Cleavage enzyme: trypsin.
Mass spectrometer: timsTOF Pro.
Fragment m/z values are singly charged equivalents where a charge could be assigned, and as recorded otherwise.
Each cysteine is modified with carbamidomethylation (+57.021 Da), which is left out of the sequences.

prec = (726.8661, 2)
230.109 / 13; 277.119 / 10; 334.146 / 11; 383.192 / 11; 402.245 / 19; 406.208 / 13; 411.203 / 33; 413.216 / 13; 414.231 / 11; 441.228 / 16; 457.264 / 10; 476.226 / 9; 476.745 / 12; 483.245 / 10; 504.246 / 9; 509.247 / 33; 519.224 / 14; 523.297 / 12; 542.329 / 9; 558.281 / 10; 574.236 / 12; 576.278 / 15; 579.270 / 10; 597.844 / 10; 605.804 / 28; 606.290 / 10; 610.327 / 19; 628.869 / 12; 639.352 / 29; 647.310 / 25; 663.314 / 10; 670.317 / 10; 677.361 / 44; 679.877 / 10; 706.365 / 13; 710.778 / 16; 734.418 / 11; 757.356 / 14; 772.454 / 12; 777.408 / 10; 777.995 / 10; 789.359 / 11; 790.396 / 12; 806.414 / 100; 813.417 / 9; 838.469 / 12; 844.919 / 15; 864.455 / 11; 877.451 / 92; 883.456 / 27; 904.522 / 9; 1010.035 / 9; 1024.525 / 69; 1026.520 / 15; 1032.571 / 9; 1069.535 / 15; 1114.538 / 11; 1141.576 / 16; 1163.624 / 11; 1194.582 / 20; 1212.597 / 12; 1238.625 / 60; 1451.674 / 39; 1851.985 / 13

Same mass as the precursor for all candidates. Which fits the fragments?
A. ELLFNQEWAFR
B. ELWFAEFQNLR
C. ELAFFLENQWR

ELWFAEFQNLR (B). Matches among the b and y ions: 1 for A, 8 for B and 1 for C.

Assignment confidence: high, 99%
Peak assignments:
mz,ion
402.245,y3
677.361,y5
806.414,y6
877.451,y7
1024.525,y8
605.804,y9++
576.278,b4
647.310,b5
504.246,y8-NH3++
411.203,b3-H2O
558.281,b4-H2O